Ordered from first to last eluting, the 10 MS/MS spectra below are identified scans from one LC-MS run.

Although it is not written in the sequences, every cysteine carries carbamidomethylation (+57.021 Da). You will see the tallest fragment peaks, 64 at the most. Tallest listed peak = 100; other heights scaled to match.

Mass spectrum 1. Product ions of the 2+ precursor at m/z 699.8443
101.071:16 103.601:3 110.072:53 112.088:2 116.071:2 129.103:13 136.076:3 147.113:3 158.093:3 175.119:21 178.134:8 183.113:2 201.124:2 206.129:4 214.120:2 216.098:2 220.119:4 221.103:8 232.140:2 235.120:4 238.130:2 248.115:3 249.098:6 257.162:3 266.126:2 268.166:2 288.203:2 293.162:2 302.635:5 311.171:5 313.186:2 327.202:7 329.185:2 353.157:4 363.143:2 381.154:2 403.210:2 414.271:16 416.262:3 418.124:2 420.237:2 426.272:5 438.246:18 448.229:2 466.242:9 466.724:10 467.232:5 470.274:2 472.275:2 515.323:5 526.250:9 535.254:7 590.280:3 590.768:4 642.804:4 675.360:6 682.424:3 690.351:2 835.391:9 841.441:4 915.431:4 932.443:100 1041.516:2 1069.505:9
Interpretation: LSQHPCCVQIR isolated at M+1 (near certain, 99%)
Calculated mass: 1396.6704 Da | Protein: Heat shock protein 75 kDa mitochondrial (EmuJ_000866600, A0A068Y8E6)
Annotated peaks:
  101.071 imm Q
  110.072 imm H
  112.088 imm R-17
  158.093 y1-17
  175.119 y1
  183.113 b2-18
  201.124 b2
  216.098 internal-SQ
  235.120 internal-HP
  238.130 internal-QH-28
  266.126 internal-QH
  288.203 y2
  311.171 b3-18
  329.185 b3
  353.157 b6-18(2+)
  416.262 y3
  418.124 internal-PCC
  438.246 a4
  448.229 b4-18
  466.242 b4
  466.724 y7(2+)
  535.254 y8(2+)
  590.768 y9-17(2+)
  642.804 y10(2+)
  675.360 y5
  835.391 y6
  932.443 y7
  1069.505 y8

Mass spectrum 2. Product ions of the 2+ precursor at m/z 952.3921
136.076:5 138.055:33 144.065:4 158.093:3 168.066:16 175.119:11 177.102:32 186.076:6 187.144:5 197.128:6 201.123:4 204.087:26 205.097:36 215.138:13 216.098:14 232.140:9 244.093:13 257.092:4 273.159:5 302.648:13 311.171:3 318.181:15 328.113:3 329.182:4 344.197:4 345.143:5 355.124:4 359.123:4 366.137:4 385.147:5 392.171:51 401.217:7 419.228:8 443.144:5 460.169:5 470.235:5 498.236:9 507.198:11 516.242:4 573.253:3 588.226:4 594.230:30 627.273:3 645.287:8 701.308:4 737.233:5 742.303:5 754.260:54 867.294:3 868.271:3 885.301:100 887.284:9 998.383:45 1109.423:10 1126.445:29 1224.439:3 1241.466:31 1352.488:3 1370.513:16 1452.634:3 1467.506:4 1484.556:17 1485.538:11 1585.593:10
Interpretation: GFLTNEDQIMCSDCGR isolated at M+1 (near certain, 99%)
Calculated mass: 1901.7706 Da | Protein: Four and A half lim domains (A0A068Y1Z9)
Annotated peaks:
  158.093 y1-17
  175.119 y1
  177.102 a2
  187.144 internal-LT-28
  197.128 internal-LT-18
  205.097 b2
  215.138 internal-LT
  216.098 internal-TN
  232.140 y2
  244.093 internal-NE
  311.171 internal-LTN-18
  318.181 b3
  329.182 internal-LTN
  345.143 internal-TNE
  359.123 internal-NED
  392.171 y3
  401.217 b4-18
  419.228 b4
  460.169 internal-TNED
  507.198 y4
  516.242 b5-17
  594.230 y5
  645.287 b6-17
  737.233 y6-17
  754.260 y6
  867.294 y7-18
  868.271 y7-17
  885.301 y7
  998.383 y8
  1109.423 y9-17
  1126.445 y9
  1224.439 y10-17
  1241.466 y10
  1370.513 y11
  1484.556 y12
  1585.593 y13

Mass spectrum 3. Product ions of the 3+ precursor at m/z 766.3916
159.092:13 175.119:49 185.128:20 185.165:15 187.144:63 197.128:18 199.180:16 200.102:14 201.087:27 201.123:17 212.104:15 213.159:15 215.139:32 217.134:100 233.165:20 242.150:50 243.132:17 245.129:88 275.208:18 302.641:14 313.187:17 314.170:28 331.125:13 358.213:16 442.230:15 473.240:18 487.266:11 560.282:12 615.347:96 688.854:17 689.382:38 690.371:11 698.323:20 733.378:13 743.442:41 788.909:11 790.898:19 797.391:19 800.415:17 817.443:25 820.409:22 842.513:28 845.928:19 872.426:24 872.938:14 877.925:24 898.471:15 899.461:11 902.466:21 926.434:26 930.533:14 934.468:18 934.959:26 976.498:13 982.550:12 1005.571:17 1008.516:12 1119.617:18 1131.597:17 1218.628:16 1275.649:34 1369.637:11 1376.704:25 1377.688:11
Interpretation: LAPFLDSSAM[Oxidation]QNYVKPTLER isolated at M+1 (near certain, 99%)
Calculated mass: 2295.1569 Da | Protein: Serine:threonine protein phosphatase 2A 65 kDa (A0A068Y1G7)
Annotated peaks:
  175.119 y1
  185.128 b2
  358.213 internal-PFL
  473.240 internal-PFLD
  615.347 y5
  688.854 y11-18(2+)
  733.378 y12(2+)
  743.442 y6
  820.409 y14(2+)
  842.513 y7
  845.928 y15-64(2+)
  877.925 y15(2+)
  902.466 b9
  934.468 y16(2+)
  1005.571 y8
  1119.617 y9
  1376.704 y11-18
  1377.688 y11-17

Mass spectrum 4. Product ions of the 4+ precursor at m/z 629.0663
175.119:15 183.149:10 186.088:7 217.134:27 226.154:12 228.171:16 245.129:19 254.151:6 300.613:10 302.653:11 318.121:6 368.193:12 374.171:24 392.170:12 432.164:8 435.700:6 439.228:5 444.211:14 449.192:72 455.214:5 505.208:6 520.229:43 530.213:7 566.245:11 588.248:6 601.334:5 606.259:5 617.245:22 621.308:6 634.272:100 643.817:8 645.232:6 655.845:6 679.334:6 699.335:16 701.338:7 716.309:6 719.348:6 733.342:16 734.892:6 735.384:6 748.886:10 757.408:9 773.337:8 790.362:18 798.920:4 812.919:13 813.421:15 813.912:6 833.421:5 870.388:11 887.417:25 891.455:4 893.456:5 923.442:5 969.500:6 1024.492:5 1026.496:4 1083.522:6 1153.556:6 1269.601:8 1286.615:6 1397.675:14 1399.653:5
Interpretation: KVPFEMTIIHGGWQPGVNAGGCR isolated at M+2 (near certain, 99%)
Calculated mass: 2510.2311 Da | Protein: Calpain A (EmuJ_000911200, A0A068Y9K5)
Annotated peaks:
  175.119 y1
  186.088 internal-NA
  217.134 internal-PF-28
  228.171 b2
  245.129 internal-PF
  254.151 internal-PGV
  318.121 y2-17
  368.193 internal-PGVN
  374.171 internal-PFE
  392.170 y3
  432.164 y4-17
  435.700 y9-17(2+)
  439.228 internal-PGVNA
  444.211 y9(2+)
  449.192 y4
  505.208 internal-PFEM
  520.229 y5
  601.334 b5
  606.259 internal-PFEMT
  617.245 y6-17
  634.272 y6
  655.845 b12(2+)
  716.309 y7-17
  733.342 y7
  748.886 b13(2+)
  773.337 y8-17
  790.362 y8
  812.919 b14(2+)
  813.421 b14(2+)+i
  833.421 b7
  870.388 y9-17
  887.417 y9

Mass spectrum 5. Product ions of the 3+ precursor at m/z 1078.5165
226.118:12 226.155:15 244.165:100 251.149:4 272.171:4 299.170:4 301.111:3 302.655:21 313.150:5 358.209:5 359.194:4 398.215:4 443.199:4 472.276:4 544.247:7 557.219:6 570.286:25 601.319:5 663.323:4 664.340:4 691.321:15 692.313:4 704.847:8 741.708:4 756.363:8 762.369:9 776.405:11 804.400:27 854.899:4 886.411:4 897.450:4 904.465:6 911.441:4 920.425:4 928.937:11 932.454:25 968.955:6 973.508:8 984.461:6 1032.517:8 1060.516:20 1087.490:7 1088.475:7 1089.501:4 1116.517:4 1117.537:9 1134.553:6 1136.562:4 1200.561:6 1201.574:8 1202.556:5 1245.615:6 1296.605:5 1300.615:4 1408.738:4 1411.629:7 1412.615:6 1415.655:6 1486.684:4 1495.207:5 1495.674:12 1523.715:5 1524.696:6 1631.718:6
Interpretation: DRGNTFLQQGKYDNAIDCYTSAIELDPK isolated at M+1 (near certain, 99%)
Calculated mass: 3231.5143 Da | Protein: Stress-induced-phosphoprotein 1 (EmuJ_000264900, A0A087W2F4)
Annotated peaks:
  226.155 y2-18
  244.165 y2
  299.170 internal-NAI
  301.111 internal-DNA
  359.194 y3
  443.199 b4
  472.276 y4
  544.247 b5
  601.319 y5
  663.323 a6
  691.321 b6
  704.847 b12(2+)
  762.369 b13(2+)
  776.405 a7
  804.400 b7
  854.899 b15(2+)
  904.465 a8
  911.441 b16(2+)
  932.454 b8
  968.955 b17(2+)
  973.508 y9
  1032.517 a9
  1060.516 b9
  1117.537 b10
  1136.562 y10
  1245.615 b11
  1296.605 y11
  1411.629 y12
  1486.684 b26-17(2+)
  1495.207 b26(2+)
  1523.715 b13
  1524.696 y13

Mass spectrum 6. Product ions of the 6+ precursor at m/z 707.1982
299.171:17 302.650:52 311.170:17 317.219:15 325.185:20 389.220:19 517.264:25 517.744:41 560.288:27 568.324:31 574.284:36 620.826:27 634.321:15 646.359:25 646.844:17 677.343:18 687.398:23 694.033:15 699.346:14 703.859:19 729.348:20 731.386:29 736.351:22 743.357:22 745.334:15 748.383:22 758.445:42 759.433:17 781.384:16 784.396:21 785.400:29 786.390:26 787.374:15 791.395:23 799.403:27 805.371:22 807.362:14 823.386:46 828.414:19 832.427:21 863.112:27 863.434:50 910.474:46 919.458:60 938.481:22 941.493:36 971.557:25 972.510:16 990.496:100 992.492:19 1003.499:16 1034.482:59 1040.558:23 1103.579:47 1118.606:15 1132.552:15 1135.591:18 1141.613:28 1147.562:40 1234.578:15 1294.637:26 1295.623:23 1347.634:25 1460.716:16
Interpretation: LNGAHGWSPNLFIQLSQEYGIDRDVAIHLASTYGGHAVK isolated at M+3 (very likely, 85%); something else (long shot, 15%)
Calculated mass: 4234.1348 Da | Protein: Glycerol-3-phosphate dehydrogenase (EmuJ_000964600, A0A068YAX8)
Annotated peaks:
  317.219 y3
  325.185 internal-PNL
  389.220 internal-FIQ
  517.744 b10(2+)
  568.324 y6
  574.284 b11(2+)
  620.826 y12(2+)
  694.033 y20(3+)
  703.859 precursor-17(6+)
  731.386 y7
  736.351 b7
  748.383 y21(3+)
  791.395 y22(3+)
  805.371 b8-18
  823.386 b8
  832.427 y8
  863.112 y24(3+)
  919.458 y9
  990.496 y10
  1034.482 b10
  1040.558 y20(2+)
  1103.579 y11
  1147.562 b11
  1294.637 b12
  1347.634 b24-18(2+)

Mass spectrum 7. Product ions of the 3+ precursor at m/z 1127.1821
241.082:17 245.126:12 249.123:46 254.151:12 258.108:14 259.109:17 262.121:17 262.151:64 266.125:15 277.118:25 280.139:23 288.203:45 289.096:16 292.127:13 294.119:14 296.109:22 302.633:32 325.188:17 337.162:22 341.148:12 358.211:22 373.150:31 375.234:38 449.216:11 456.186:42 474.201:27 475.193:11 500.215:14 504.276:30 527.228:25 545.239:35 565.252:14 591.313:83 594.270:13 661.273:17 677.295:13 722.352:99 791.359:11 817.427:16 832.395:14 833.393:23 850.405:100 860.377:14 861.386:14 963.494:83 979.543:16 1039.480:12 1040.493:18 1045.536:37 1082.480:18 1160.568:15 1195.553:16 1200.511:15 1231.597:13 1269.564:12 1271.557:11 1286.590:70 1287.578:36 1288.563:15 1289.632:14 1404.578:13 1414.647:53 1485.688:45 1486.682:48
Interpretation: EFNTACSYIHQAQETLAQCYLQMSEISR isolated at M+1 (very likely, 90%)
Calculated mass: 3377.5115 Da | Protein: DCC interacting protein 13 beta (EmuJ_000769900, A0A068Y5Q7)
Annotated peaks:
  245.126 y2-17
  249.123 a2
  258.108 internal-QE
  259.109 b2-18
  262.121 internal-FN
  262.151 y2
  266.125 internal-HQ
  277.118 b2
  289.096 internal-QC
  337.162 internal-HQA
  358.211 y3-17
  373.150 b3-18
  375.234 y3
  474.201 b4-18
  504.276 y4
  545.239 b5-18
  591.313 y5
  722.352 y6
  832.395 y7-18
  833.393 y7-17
  850.405 y7
  963.494 y8
  1269.564 y10-17
  1286.590 y10
  1414.647 y11
  1485.688 y12
  1486.682 y12+i

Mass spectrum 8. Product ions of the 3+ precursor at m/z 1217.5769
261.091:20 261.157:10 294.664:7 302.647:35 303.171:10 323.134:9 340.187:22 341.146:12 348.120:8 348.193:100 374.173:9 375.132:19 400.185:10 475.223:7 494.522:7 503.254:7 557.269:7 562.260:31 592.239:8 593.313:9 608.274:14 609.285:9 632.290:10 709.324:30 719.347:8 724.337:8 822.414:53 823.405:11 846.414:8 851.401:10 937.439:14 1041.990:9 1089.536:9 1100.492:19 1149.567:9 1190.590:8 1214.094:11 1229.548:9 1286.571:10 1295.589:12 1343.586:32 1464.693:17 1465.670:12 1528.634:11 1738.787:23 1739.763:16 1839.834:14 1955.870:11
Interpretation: SFLMENPEIYETLKDTPLGQGGEYDIFSANDR isolated at M+1 (very likely, 90%)
Calculated mass: 3648.6930 Da | Protein: Nonmuscle myosin II heavy chain (EmuJ_000250300, A0A087W258)
Annotated peaks:
  261.091 internal-ME
  323.134 internal-ENP-18
  340.187 internal-PEI
  341.146 internal-ENP
  348.193 b3
  374.173 internal-LME
  375.132 internal-MEN
  475.223 y4
  562.260 y5
  608.274 b5
  632.290 internal-PEIYE
  709.324 y6
  822.414 y7
  937.439 y8
  1041.990 y19(2+)
  1089.536 y20-18(2+)
  1100.492 y9
  1229.548 y10
  1286.571 y11
  1343.586 y12
  1464.693 y26(2+)
  1738.787 y16
  1839.834 y17

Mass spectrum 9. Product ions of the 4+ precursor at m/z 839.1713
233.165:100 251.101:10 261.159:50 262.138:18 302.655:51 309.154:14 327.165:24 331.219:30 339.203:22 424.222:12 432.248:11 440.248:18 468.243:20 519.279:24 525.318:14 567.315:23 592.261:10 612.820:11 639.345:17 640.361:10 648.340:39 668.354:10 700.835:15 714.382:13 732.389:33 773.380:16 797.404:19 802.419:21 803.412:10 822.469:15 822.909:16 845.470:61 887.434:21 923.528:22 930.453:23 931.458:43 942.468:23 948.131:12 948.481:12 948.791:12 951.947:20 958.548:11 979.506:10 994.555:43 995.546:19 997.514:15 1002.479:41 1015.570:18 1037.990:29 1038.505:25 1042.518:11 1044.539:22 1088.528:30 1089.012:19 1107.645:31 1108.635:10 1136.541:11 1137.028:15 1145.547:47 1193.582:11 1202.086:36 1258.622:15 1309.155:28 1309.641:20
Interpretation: FLYSPQTLLNTATEEVEQVEKEVEEDRR isolated at M+1 (near certain, 98%)
Calculated mass: 3351.6470 Da | Protein: Cullin 2 (EmuJ_000981400, A0A068YBE4)
Annotated peaks:
  233.165 a2
  261.159 b2
  309.154 internal-PQT-18
  327.165 internal-PQT
  331.219 y2
  424.222 b3
  440.248 internal-PQTL
  773.380 y12(2+)
  803.412 y6
  822.909 y13(2+)
  887.434 y14(2+)
  948.131 y24(3+)
  951.947 y15(2+)
  1002.479 y16(2+)
  1037.990 y17(2+)
  1042.518 y8-18
  1088.528 y18(2+)
  1136.541 y19-18(2+)
  1137.028 y19-17(2+)
  1145.547 y19(2+)
  1193.582 y20-17(2+)
  1202.086 y20(2+)
  1258.622 y21(2+)
  1309.155 y22(2+)

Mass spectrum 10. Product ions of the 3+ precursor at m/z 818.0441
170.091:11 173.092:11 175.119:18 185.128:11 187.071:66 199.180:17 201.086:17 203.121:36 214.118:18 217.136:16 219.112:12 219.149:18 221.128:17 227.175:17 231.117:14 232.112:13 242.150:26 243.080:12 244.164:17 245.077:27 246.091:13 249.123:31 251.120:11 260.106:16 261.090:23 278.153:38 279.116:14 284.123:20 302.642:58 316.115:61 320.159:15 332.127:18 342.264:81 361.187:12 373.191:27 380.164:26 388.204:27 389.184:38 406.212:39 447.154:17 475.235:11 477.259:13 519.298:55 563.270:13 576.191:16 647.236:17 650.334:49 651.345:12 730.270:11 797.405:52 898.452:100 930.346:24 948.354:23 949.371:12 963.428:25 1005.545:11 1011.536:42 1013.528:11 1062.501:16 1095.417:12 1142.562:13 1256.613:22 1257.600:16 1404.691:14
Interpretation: ADEMEAETAFVNMLTFMLQMK isolated at M+2 (near certain, 98%)
Calculated mass: 2449.1038 Da | Protein: Phosphatidylinositol-3-phosphatase SAC1 (EmuJ_001151400, A0A068YNK7)
Annotated peaks:
  173.092 internal-TA
  187.071 b2
  201.086 internal-EA
  214.118 internal-VN
  219.112 internal-AF
  221.128 internal-TF-28
  232.112 internal-QM-28
  242.150 internal-LQ
  243.080 internal-EM-18
  245.077 internal-DE
  246.091 internal-NM
  249.123 internal-TF
  251.120 internal-FM-28
  260.106 internal-QM
  261.090 internal-EM
  278.153 y2
  279.116 internal-FM
  316.115 b3
  320.159 internal-TAF
  332.127 internal-MEA
  361.187 internal-FVN
  373.191 internal-MLQ
  380.164 internal-TFM
  388.204 y3-18
  389.184 y3-17
  406.212 y3
  447.154 b4
  519.298 y4
  563.270 y9-17(2+)
  576.191 b5
  647.236 b6
  650.334 y5
  797.405 y6
  898.452 y7
  930.346 b9-18
  948.354 b9
  1011.536 y8
  1095.417 b10
  1142.562 y9
  1256.613 y10

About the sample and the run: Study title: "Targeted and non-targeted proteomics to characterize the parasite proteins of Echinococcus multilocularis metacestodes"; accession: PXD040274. The sample originates from Echinococcus multilocularis. Vesicle tissue lysed in 8 M urea, reduced, alkylated, short SDS-PAGE, lane cut into five slices, in-gel trypsin digestion; nanoLC C18 40-min gradient on Q Exactive, data-dependent top-10 label-free acquisition. Protease used: trypsin. Fragmentation by HCD.